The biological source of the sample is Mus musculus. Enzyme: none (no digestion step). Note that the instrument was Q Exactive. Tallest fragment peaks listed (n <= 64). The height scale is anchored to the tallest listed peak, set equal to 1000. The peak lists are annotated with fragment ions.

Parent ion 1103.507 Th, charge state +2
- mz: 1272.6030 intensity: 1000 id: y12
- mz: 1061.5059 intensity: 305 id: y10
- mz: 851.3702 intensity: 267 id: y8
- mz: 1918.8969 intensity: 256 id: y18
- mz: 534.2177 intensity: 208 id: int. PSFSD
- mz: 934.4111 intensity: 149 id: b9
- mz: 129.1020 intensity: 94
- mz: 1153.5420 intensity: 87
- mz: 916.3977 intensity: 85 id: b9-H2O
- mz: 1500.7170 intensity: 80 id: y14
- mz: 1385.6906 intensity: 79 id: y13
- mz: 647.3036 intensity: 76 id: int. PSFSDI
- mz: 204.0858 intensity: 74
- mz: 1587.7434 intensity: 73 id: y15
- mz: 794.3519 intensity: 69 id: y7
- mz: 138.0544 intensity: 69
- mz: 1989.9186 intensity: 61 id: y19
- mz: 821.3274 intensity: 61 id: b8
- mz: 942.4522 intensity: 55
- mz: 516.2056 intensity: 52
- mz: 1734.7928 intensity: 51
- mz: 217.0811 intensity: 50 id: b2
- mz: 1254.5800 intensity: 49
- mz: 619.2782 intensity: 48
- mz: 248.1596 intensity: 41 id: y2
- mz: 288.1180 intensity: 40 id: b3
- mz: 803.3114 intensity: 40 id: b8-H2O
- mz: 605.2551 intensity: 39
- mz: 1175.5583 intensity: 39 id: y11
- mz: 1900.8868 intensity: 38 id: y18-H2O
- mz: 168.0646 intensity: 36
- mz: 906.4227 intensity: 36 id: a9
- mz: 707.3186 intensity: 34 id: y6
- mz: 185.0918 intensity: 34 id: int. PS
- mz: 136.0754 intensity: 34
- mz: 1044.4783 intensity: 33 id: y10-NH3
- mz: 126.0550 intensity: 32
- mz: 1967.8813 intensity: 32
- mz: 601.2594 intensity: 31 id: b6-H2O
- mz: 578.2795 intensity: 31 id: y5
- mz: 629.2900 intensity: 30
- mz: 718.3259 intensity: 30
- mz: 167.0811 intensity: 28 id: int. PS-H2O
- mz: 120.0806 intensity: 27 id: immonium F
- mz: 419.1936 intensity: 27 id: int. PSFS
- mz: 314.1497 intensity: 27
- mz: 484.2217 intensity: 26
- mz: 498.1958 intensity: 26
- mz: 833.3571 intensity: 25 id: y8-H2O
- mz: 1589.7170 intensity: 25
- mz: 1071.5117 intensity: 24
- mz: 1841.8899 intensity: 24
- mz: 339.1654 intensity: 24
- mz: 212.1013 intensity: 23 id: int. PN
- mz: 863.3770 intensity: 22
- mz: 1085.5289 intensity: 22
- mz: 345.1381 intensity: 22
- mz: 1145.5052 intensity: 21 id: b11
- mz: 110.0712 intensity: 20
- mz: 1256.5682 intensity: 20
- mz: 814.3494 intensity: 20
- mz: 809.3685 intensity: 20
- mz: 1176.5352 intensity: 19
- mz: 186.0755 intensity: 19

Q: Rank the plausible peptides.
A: TDAPSFSDIPNPIGSENSEKT (confidence 99%)

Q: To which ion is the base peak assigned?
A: mz=1272.6030; ion=y12; description=the last 12 residues (PNPIGSENSEKT), charge 1+

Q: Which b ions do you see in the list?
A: b2, b3, b8, b9 and b11.

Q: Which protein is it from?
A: Alpha-S1-casein (CSN1S1, P02662, Bos taurus), residues 189 to 209.

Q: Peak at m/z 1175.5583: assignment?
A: For m/z 1175.5583, the assignment is y11: the last 11 residues (NPIGSENSEKT), charge 1+.